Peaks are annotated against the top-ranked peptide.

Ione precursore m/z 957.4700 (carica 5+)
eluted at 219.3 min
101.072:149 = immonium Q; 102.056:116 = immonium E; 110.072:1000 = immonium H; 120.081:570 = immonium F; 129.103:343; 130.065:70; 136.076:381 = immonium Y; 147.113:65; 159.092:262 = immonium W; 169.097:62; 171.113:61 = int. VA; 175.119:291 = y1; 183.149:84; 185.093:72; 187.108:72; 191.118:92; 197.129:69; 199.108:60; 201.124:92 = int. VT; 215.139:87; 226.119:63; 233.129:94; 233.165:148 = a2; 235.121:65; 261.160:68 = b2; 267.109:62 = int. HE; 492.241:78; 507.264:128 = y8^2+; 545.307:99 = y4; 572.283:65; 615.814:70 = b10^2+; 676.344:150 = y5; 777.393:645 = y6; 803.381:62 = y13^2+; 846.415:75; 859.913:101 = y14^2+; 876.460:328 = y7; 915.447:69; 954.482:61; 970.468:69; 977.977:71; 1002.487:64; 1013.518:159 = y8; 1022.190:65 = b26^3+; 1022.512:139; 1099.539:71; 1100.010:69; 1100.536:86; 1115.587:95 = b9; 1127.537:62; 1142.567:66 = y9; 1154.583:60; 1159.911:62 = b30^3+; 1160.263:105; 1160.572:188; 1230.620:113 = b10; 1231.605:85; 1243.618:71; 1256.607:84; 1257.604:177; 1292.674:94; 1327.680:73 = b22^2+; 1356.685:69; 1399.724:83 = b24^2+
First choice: LFQLNREVDDLEQWIAEREVVAGSHELGQDYEHVTMLQER isolated at M+1
Match confidence: 85%
PTMs: none | Calculated monoisotopic mass: 4781.3144 Da | Neutral mass: 4782.314 Da (M+1 peak)

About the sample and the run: Sample origin: Homo sapiens. Proteins were subjected to digestion with trypsin. Fragmentation | HCD.